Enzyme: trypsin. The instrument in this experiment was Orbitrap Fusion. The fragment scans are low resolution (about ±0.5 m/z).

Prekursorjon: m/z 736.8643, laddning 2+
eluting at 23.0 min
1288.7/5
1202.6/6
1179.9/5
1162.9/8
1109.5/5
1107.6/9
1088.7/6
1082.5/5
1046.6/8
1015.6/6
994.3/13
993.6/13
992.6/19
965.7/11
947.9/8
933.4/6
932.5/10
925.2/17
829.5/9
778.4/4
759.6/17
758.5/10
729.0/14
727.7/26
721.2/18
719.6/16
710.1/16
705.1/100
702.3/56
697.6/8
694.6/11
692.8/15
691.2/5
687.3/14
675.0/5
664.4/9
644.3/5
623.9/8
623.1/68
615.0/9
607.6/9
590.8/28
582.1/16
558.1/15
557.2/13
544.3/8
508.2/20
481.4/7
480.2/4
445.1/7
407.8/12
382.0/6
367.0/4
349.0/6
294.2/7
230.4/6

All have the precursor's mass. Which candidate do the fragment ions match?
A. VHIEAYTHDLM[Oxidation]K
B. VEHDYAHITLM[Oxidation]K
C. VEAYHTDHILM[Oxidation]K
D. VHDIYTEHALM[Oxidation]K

B, peptide VEHDYAHITLM[Oxidation]K. Looking at matched b and y ions, we get 5 for A, 12 for B, 4 for C and 5 for D.

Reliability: secure
Assignments:
| m/z | ion |
|---|---|
| 294.2 | y2 |
| 481.4 | b4 |
| 508.2 | y4 |
| 623.1 | y10++ |
| 644.3 | b5 |
| 687.3 | y11++ or a6 |
| 727.7 | precursor-H2O++ |
| 758.5 | y6 |
| 829.5 | y7 |
| 965.7 | b8 |
| 992.6 | y8 |
| 993.6 | y8 isotope |
| 1107.6 | y9 |
| 1179.9 | b10 |